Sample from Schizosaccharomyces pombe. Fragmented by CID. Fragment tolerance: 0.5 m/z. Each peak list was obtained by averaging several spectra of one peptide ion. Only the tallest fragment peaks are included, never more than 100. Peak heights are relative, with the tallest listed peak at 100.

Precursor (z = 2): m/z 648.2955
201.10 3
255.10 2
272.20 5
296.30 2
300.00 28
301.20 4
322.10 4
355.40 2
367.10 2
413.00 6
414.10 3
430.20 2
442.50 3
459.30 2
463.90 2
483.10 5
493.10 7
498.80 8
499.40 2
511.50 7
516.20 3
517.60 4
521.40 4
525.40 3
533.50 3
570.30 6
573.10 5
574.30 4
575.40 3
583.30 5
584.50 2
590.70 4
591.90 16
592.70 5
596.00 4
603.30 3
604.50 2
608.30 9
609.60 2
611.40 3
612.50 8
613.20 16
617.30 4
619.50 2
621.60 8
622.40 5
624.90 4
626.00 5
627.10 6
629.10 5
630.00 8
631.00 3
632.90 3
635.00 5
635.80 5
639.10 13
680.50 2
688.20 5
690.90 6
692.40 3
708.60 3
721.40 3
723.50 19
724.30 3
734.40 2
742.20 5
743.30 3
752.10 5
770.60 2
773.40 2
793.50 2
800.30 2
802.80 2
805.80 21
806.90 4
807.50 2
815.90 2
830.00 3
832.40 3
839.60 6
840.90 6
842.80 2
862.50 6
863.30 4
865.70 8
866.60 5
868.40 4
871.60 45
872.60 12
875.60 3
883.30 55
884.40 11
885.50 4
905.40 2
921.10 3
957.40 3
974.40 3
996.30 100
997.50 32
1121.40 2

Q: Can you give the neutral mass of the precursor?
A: Using (m/z − 1.00728) × 2, the mass is 1294.576 Da.

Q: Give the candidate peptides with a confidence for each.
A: IWLC[Carbamidomethyl]DDGNFR
Estimated probability: 99%

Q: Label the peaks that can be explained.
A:
y8	996.30
y7	883.30
b2	300.00
y6	723.50
y9^2	591.90
precursor-H2O^2	639.10
y7 iso1	884.40
y5	608.30
y8^2	498.80
y4	493.10
b3	413.00
b5	688.20
b4	573.10
y2	322.10
b8	974.40
b9	1121.40